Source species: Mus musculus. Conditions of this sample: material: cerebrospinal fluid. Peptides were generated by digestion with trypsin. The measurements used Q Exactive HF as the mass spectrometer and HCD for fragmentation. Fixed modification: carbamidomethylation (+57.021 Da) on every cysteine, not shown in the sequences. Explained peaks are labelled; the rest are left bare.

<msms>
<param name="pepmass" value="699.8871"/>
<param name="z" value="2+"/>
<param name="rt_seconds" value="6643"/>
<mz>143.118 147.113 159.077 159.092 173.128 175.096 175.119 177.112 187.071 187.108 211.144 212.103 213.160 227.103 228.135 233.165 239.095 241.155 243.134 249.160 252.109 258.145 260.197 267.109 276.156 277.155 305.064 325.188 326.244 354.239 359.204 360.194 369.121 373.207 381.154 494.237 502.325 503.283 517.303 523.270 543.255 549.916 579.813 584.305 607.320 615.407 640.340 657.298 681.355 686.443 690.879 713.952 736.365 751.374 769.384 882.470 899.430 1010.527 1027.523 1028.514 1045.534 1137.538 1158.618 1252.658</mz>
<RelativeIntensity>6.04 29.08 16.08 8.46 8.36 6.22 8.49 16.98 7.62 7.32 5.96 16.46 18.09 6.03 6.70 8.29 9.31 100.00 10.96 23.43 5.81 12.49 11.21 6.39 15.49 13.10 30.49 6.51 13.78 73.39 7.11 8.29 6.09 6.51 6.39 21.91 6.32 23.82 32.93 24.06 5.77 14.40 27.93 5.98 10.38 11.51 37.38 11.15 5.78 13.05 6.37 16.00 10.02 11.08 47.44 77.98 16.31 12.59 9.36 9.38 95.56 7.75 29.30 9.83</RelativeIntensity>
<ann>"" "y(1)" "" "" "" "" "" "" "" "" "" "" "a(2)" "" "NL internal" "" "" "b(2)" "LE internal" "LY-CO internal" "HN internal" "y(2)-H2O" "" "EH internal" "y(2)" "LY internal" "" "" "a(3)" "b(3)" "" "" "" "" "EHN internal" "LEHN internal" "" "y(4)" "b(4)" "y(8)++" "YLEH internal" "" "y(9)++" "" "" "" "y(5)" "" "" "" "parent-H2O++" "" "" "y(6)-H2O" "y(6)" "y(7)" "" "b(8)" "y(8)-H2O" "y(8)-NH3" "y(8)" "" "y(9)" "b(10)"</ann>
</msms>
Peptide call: [+27.9949]-LVLYLEHNLEK
P(correct): 90%
Theoretical neutral mass: 1397.7555 Da; Mass error: +3.0 ppm; Explained intensity: 71%; Backbone bonds with an ion: 9 of 10; Source protein: Prosaposin (Psap, Q61207); Position in protein: 448-458; Protein's organism: Mus musculus